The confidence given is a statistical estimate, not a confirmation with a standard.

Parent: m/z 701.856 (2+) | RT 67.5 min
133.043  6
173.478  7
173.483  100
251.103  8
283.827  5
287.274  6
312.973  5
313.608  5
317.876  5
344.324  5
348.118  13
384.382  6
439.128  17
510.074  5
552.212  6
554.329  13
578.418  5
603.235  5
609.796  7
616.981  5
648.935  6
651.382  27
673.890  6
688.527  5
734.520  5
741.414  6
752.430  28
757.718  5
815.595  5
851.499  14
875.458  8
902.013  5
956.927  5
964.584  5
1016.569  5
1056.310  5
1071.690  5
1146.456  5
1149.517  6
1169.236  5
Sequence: DYC(+57.02)IVTPPPGGVK (very likely)
Share of listed intensity explained: 31%
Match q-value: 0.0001
Protein: 3-phosphoshikimate 1-carboxyvinyltransferase (CHLRE_03g181300v5, A8JH48)
Order not shown by the fragments: D1-C3, P8-K13
Identified fragments: 133.043 = C(cam) immonium | 251.103 = a2 | 439.128 = b3 | 552.212 = b4 | 554.329 = y6 | 651.382 = y7 | 752.430 = y8 | 851.499 = y9 | 964.584 = y10

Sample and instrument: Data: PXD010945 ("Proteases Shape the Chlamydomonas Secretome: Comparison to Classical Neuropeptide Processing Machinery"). Organism(s): Chlamydomonas reinhardtii. The sample: material: soluble secretome of mating gametes; extract: SDS-PAGE gel slice, tryptic digest. Enzyme used for proteolysis: trypsin. Instrument: Orbitrap Fusion (fragmentation by HCD).